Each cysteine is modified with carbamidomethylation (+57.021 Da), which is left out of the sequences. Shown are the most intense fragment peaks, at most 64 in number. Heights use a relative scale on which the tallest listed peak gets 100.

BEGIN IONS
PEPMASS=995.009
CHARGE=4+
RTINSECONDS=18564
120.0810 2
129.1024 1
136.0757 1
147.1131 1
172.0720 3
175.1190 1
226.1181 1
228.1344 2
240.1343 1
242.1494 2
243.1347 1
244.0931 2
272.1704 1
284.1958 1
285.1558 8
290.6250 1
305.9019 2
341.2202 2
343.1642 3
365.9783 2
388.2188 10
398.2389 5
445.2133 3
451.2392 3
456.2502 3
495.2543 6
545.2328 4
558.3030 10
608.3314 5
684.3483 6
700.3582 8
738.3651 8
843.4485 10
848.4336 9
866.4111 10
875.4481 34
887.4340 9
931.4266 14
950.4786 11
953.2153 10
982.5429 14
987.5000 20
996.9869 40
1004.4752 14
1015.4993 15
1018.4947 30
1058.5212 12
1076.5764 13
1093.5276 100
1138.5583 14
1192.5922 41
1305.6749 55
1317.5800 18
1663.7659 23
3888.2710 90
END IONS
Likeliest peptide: GNLINIVDGGLLFQATDQATGEPM[+15.9949]TVLVGSTW[+31.9898]NKPSGK
Confidence in the match: about even
Competing matches: n/a
Observed mass: 3976.007 Da
Assignments:
120.0810,imm. F
129.1024,y1-H2O
147.1131,y1
172.0720,b2
228.1344,internal NL
244.0931,internal DQ
284.1958,internal GLL
285.1558,b3
341.2202,internal NLI
343.1642,internal DGGL
388.2188,y4
398.2389,b4
445.2133,internal PM[+15.9949]TV
495.2543,b5-NH3
608.3314,b6-NH3
843.4485,y16-CH4SO(2+)
848.4336,y7
875.4481,y16(2+)
1018.4947,y9-H2O
1093.5276,y10
1192.5922,y11
1305.6749,y12

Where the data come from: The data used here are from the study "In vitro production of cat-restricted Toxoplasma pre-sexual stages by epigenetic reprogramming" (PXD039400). The study's record names Homo sapiens and Toxoplasma gondii RH. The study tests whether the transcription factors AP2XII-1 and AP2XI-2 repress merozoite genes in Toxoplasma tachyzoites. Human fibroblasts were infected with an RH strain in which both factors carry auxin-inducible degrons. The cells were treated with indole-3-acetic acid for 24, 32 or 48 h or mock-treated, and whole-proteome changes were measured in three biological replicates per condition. The sample: strain: RH AP2XII-1 mAID / AP2XI-2 mAID; material: infected human foreskin fibroblast cells; genotype: AP2XII-1 and AP2XI-2 conditional double knockdown (auxin-inducible degron); treatment: indole-3-acetic acid (AP2 depletion); time: 48 h; medium: DMEM with 10% fetal bovine serum. The digest was prepared with trypsin. Instrument for these spectra: Q Exactive HF.